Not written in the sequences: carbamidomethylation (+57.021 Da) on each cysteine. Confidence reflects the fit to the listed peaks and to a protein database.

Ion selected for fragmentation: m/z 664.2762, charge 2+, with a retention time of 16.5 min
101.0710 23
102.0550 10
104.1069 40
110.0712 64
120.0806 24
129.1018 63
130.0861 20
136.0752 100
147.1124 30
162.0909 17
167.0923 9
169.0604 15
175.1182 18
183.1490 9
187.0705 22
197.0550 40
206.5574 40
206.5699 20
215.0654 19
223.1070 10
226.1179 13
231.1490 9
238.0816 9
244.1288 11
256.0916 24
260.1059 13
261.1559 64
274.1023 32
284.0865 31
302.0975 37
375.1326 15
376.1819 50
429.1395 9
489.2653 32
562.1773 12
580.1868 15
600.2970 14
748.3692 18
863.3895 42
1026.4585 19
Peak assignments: 147.11 (y1 +K), 261.16 (y2 +N), 376.18 (y3 +D), 489.27 (y4 +I), 748.37 (y6 +MQ), 863.39 (y7 +D), 1026.46 (y8 +Y), 215.07 (b2 +[Acetyl]-DG), 302.10 (b3 +S), 580.19 (b5 +YD), 129.10 (y1-H2O), 130.09 (y1-NH3), 244.13 (y2-NH3), 600.30 (y5-NH3), 197.06 (b2-H2O), 284.09 (b3-H2O), 562.18 (b5-H2O), 187.07 (a2), 274.10 (a3), 260.11 (MQ internal), 375.13 (DMQ internal), 101.07 (imm. Q), 136.08 (imm. Y)
Best candidate: [Acetyl]-DGSYDMQIDNK
Probability: 85%
Close rivals: something else (confidence 15%)
PTMs: acetylation on the N-terminus | Precursor error: -1.5 ppm | Share of listed intensity explained: 68% | Bond coverage: 8 of 10 | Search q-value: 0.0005 | Protein's organism: Mus musculus

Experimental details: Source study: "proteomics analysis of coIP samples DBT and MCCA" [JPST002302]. The biological source of the sample is Mus musculus. Sample conditions: treatment: anti-MCCA antibody pull-down. The digest was prepared with trypsin. MS instrument: Q Exactive | fragmentation: HCD.